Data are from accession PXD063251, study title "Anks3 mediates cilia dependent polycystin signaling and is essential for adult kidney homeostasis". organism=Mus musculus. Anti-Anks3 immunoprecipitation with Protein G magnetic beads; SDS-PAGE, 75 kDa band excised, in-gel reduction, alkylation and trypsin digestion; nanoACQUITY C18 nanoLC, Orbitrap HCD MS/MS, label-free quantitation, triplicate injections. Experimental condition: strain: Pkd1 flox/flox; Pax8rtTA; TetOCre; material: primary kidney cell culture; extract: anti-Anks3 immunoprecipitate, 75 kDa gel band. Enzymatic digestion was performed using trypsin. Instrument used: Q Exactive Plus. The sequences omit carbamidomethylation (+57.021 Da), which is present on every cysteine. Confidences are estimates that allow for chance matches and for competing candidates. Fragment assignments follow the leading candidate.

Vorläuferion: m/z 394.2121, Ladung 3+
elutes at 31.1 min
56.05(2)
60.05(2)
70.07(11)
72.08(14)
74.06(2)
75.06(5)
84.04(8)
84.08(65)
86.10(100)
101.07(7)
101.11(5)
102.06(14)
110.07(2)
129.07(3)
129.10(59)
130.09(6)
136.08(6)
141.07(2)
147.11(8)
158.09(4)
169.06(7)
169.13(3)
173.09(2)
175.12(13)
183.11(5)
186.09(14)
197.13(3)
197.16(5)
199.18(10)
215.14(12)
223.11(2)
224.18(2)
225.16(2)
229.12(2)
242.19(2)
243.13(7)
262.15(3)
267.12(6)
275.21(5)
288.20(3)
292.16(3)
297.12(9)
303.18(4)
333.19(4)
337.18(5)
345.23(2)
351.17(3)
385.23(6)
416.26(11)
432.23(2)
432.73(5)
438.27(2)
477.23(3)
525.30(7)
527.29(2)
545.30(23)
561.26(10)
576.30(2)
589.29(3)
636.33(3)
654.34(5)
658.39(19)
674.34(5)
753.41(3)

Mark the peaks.
147.11 (y1) | 74.06 (y1++) | 275.21 (y2) | 438.27 (y3) | 525.30 (y4) | 654.34 (y5) | 753.41 (y6) | 243.13 (b2) | 129.10 (y1-H2O) | 130.09 (y1-NH3) | 636.33 (y5-H2O) | 432.73 (y7-NH3++) | 215.14 (a2) | 60.05 (imm. S) | 72.08 (imm. V) | 84.04 (imm. E-H2O) | 84.08 (imm. K-NH3) | 86.10 (imm. L/I) | 101.07 (imm. Q) | 101.11 (imm. K) | 102.06 (imm. E) | 136.08 (imm. Y)

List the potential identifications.
1) LEGQVESYKK	99%

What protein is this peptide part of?
Protein Hook homolog 3 (Hook3, Q8BUK6), residues 316 to 325.

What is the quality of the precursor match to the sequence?
The theoretical value, m/z 394.2118, yields a relative error of +0.8 ppm.

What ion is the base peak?
The signal at m/z 86.10 corresponds to imm. L/I, namely the immonium ion of leucine or isoleucine.